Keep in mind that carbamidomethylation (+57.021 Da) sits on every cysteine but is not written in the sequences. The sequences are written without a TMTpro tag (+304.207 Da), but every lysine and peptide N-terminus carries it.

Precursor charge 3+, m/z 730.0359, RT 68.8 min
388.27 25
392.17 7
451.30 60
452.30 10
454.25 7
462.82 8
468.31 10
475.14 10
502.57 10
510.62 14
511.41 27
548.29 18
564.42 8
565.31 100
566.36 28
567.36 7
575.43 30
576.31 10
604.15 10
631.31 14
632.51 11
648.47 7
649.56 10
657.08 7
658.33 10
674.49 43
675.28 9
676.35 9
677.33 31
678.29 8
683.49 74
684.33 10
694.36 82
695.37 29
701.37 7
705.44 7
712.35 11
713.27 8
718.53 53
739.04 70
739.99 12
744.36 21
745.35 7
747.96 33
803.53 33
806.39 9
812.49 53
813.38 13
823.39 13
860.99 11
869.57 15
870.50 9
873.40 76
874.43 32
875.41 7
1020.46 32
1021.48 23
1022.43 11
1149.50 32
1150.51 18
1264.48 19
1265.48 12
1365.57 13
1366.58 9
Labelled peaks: 451.30 y1; 565.31 y2; 694.36 y3; 823.39 y4; 462.82 y5++; 658.33 y8++; 860.99 y11++; 468.31 b1; 631.31 b2; 744.36 b3; 873.40 b4; 1020.46 b5; 1149.50 b6; 575.43 b6++; 1264.48 b7; 1365.57 b8; 683.49 b8++; 747.96 b9++; 812.49 b10++; 869.57 b11++; 548.29 y2-NH3; 676.35 y3-H2O; 677.33 y3-NH3; 806.39 y4-NH3; 674.49 b8-H2O++; 739.04 b9-H2O++; 803.53 b10-H2O++; 452.30 y1 isotope; 566.36 y2 isotope; 678.29 y3-NH3 isotope; 695.37 y3 isotope; 745.35 b3 isotope; 874.43 b4 isotope; 1021.48 b5 isotope; 1150.51 b6 isotope; 1265.48 b7 isotope; 1366.58 b8 isotope
Suggested sequence: YYLEFEDTEENK
Confidence: 99%
Close rivals: none close
Modified residues: only the fixed ones
Precursor mass error: -0.5 ppm
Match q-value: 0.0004
Protein: ADP-ribosylation factor-like protein 2-binding protein (ARL2BP, Q9Y2Y0)
Neutral mass: 2187.086 Da

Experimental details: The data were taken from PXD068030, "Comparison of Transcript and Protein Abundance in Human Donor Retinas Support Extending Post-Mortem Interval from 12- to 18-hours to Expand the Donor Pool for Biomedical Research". The biological source of the sample is Homo sapiens. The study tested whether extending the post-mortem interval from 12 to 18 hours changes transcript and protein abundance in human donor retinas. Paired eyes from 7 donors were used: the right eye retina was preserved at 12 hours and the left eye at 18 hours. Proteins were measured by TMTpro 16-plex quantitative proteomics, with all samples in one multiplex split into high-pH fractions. Recorded for this sample: material: retina (macular punch inferior to fovea); mixed in multiplex: post-mortem interval 12 h and 18 h, 7 donors; fraction: high pH fraction 22% acetonitrile. The proteins were cleaved with trypsin. Instrument: Orbitrap Eclipse; fragmentation: CID. Fragments were measured at unit resolution, so match them within 0.5 m/z.